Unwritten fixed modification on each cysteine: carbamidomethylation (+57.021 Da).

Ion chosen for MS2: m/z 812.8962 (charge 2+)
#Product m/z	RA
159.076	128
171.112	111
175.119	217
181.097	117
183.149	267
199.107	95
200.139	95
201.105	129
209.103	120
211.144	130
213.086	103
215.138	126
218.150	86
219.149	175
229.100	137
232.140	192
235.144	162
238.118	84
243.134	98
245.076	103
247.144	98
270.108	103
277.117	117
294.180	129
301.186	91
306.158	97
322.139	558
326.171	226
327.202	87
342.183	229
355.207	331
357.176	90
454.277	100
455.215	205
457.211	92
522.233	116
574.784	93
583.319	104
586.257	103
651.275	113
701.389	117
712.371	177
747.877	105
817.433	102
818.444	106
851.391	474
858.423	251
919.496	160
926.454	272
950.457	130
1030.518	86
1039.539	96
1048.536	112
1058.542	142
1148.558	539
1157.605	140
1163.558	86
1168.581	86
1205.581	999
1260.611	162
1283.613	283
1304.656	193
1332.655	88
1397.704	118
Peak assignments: 218.150 y2; 355.207 y3; 454.277 y4; 583.319 y5; 926.454 y8; 1039.539 y9; 1168.581 y10; 1283.613 y11; 229.100 b2; 342.183 b3; 457.211 b4; 586.257 b5; 200.139 y2-H2O; 455.215 y8-NH3++; 201.105 a2; 326.171 internal PID
Proposed peptide: MPIDEIDLDEVHAK
Confidence: confident
Modified residues: none; Formula: C70H113N17O25S; Theoretical neutral mass: 1623.7814 Da; Mass error: -2.2 ppm; Protein: Sulfotransferase family protein (SPO3318, Q5LN94); Residues: 256-269; Organism: Ruegeria pomeroyi; Residues the ladder does not order: M1-P2, D7-D9, A13-K14
Likely interfering peptide: SAYVGPTVSIESEMR [z=2] - 159.076 b2; 175.119 y1; 306.158 y2; 322.139 b3; 522.233 y4; 651.275 y5; 851.391 y7; 950.457 y8; 1148.558 y10; 1205.581 y11; 1304.656 y12

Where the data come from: The study's record names Alteromonas macleodii and Ruegeria pomeroyi DSS-3. Recorded for this sample: strain: DSS-3; material: cells; medium: acetate. Protease: trypsin. The mass spectrometer was Orbitrap Fusion.